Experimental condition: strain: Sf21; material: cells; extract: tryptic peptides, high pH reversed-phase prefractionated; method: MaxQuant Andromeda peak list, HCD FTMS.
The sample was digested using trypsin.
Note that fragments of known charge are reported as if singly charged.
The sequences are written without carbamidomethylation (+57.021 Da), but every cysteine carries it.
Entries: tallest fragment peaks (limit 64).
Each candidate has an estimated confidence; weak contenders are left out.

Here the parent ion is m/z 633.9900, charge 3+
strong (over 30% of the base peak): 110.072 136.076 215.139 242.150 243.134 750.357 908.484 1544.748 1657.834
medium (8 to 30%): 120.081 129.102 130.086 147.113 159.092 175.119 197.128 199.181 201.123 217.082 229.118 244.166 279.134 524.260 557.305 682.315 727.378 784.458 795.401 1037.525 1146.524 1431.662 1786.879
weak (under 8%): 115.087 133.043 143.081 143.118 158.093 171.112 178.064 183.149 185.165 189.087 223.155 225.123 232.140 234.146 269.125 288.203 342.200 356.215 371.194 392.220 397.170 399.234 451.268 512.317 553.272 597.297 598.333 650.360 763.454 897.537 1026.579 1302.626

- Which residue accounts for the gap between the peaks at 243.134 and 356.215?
  Difference 113.081, in line with leucine or isoleucine (L/I) (residue mass 113.084).

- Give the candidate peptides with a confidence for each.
  LEIIERPPSDPEWYR
Estimated confidence: 0.99
Competing matches: none

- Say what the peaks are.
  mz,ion
136.076,Y immonium
158.093,y1-NH3+
159.092,W immonium
175.119,y1+
215.139,a2+
225.123,b2-H2O+
243.134,b2+
356.215,b3+
397.170,int(PPSD)
399.234,int(IER)
512.317,int(IIER)
524.260,y3+
750.357,y5+
1146.524,y9+
1302.626,y10+
1431.662,y11+
1544.748,y12+
1657.834,y13+
1786.879,y14+